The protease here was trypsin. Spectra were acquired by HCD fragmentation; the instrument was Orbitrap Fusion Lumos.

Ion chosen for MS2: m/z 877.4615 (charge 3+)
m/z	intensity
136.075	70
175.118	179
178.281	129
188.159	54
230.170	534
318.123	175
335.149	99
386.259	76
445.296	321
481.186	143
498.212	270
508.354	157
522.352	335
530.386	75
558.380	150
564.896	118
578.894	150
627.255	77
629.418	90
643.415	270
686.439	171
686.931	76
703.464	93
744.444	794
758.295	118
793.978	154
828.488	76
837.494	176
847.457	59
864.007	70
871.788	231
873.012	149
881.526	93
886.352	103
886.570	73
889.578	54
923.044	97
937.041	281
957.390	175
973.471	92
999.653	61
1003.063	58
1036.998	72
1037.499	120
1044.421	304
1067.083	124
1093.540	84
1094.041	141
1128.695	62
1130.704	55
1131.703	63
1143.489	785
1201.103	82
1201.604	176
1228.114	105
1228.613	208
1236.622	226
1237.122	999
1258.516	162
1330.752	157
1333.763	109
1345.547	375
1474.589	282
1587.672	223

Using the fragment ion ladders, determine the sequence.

The precursor has m/z 877.4615 and charge 3+, which gives a neutral mass of 2629.363 Da.

y series, read from the C-terminus, starting from water plus a proton (19.018):
y1 175.118: +156.100 = R
y2 335.149: +160.031 = C(+57.02)
y3 498.212: +163.063 = Y
y4 627.255: +129.043 = E
y5 758.295: +131.040 = M
y6 886.352: +128.057 = Q
y7 957.390: +71.038 = A
y8 1044.421: +87.031 = S
y9 1143.489: +99.068 = V
y10 1258.516: +115.027 = D
y11 1345.547: +87.031 = S
y12 1474.589: +129.042 = E
y13 1587.672: +113.083 = L/I
Whole peptide (MH+) minus the last y ion: 1042.70 = a gap of unknown composition

From a start of one proton (1.007), the b ions read from the N-terminal end:
b2 445.296: +444.289 = tentatively K(+229.16) + S, order unknown
b3 558.380: +113.084 = L/I
b4 686.439: +128.059 = Q

From b 686.439, y 1587.672 and the neutral mass: 357.27 = K(+229.16)

From these steps alone: [gap 444.289]LQK(tmt)LESDVSAQMEYC(cam)R. L stands for leucine or isoleucine, which have the same mass.

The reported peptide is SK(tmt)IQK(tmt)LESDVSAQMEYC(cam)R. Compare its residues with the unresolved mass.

- SK(tmt): calculated 444.290, observed 444.289
Whole peptide: calculated 2629.361 Da, measured 2629.363.

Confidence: 90%
Not ruled out: K(tmt)SIQK(tmt)LESDVSAQMEYC(cam)R [10%]
Assigned peaks for the first candidate:
136.075	immonium Y
175.118	y1
230.170	intact tag
318.123	y2-17
335.149	y2
445.296	b2
481.186	y3-17
498.212	y3
522.352	b5(2+)
530.386	a3
558.380	b3
578.894	b6(2+)
627.255	y4
643.415	b7(2+)
686.439	b4
686.931	b8(2+)
744.444	b9(2+)
758.295	y5
793.978	b10(2+)
828.488	b11-18(2+)
837.494	b11(2+)
864.007	b12-18(2+)
871.788	precursor-17(3+)
873.012	b12(2+)
886.352	y6
937.041	b13(2+)
957.390	y7
1036.998	y15(2+)
1037.499	y15(2+) 13C
1044.421	y8
1067.083	b15(2+)
1093.540	y16(2+)
1094.041	y16(2+) 13C
1143.489	y9
1258.516	y10
1345.547	y11
1474.589	y12
1587.672	y13